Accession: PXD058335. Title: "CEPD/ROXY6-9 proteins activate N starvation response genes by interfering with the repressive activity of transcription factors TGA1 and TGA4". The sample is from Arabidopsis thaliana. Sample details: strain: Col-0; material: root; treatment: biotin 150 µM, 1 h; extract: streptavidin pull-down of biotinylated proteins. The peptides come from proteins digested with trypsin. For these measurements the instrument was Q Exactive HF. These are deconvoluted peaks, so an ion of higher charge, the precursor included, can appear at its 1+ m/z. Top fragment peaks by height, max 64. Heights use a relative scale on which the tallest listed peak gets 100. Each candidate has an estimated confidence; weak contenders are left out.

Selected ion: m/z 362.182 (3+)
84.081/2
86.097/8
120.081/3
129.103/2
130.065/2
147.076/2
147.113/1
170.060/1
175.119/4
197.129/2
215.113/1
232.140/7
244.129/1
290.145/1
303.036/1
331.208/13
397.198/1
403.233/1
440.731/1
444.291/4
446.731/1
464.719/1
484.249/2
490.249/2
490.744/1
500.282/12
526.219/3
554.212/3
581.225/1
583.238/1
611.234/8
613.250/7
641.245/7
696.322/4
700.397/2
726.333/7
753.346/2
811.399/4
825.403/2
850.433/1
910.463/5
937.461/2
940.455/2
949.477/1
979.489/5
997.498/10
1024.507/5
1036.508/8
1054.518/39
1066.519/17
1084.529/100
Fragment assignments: 175.119 y(1) +R | 232.140 y(2) +G | 331.208 y(3) +V | 444.291 y(4) +I | 811.399 y(7) +LE[Cation:Ca]S | 910.463 y(8) +V | 997.498 y(9) +S | 554.212 b(5) | 641.245 b(6) +S | 215.113 y(2)-NH3 | 397.198 y(7)-H2O²⁺ | 446.731 y(8)-H2O²⁺ | 979.489 y(9)-H2O | 490.249 y(9)-H2O²⁺ | 490.744 y(9)-NH3²⁺ | 147.076 a(2) | 526.219 a(5) | 613.250 a(6) | 1084.529 p | 86.097 imm(L/I)
Sequence: SSVLESIVGR plus a calcium ion in place of two protons (+37.947 Da), site not determined
Assignment confidence: fairly confident, 90%
Measured neutral mass: 1083.524 Da